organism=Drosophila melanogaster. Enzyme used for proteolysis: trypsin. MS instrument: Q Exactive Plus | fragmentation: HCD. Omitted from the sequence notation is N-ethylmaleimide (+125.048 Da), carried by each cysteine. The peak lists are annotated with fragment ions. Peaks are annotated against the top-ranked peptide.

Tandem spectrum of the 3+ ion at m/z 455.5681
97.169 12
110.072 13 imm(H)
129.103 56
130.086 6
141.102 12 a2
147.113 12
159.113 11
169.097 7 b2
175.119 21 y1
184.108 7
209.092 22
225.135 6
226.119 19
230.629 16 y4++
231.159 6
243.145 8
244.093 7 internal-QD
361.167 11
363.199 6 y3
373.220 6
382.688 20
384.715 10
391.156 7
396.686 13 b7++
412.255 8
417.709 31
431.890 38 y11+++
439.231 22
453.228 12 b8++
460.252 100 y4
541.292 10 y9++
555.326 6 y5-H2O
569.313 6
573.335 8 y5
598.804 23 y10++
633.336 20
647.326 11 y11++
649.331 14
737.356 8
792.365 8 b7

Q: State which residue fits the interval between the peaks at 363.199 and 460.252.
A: A gap of 97.053 fits proline (P), residue mass 97.053.

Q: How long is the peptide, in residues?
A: 12 residues long.

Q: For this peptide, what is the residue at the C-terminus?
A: Arginine (R).

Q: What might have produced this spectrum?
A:
#1 APDKQDHLPSTR (confidence 99%)